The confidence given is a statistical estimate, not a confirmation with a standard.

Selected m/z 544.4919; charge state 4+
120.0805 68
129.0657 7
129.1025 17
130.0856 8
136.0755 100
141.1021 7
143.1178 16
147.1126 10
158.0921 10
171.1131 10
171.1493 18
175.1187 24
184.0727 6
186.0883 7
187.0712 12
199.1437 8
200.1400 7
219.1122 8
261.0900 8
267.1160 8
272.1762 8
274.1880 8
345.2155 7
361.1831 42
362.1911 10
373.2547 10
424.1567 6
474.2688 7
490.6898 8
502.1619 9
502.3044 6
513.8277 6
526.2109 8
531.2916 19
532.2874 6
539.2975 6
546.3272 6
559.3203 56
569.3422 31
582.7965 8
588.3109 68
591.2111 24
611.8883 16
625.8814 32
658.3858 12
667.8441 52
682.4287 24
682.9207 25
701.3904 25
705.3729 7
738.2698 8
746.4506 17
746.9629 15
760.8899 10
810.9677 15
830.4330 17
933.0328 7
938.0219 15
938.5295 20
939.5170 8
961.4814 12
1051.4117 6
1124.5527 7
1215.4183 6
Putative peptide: EM[Oxidation]QDAFQNAYMELGGLGER [secure]
Mods: oxidation on M2 | Elemental formula: C91H139N25O33S2 | Matched intensity: 48% | Bonds covered: 11 of 18 | Neutral mass: 2173.938 Da | Stretches of unproven order: E1-A5, Q7-A9, G17-E18
Fragment annotation: 175.1187 -> y1, 361.1831 -> y3, 474.2688 -> y4, 531.2916 -> y5, 588.3109 -> y6, 701.3904 -> y7, 830.4330 -> y8, 961.4814 -> y9, 1124.5527 -> y10, 591.2111 -> b5, 738.2698 -> b6, 1051.4117 -> b9, 158.0921 -> y1-NH3, 502.1619 -> b4-H2O, 143.1178 -> int(LG-CO), 171.1131 -> int(LG), 186.0883 -> int(NA), 187.0712 -> int(DA), 219.1122 -> int(AF), 261.0900 -> int(ME), 424.1567 -> int(YME), 120.0805 -> immonium F, 136.0755 -> immonium Y

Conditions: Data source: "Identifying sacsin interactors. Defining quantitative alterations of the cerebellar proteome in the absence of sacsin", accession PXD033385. The study's record names Homo sapiens and Mus musculus. Sample details: strain: C57BL/6; material: cerebellum; genotype: wild type; extract: whole tissue lysate (8 M urea); method: Orbitrap Exploris 480. Cleaved with trypsin. The technique used to fragment the peptides was HCD.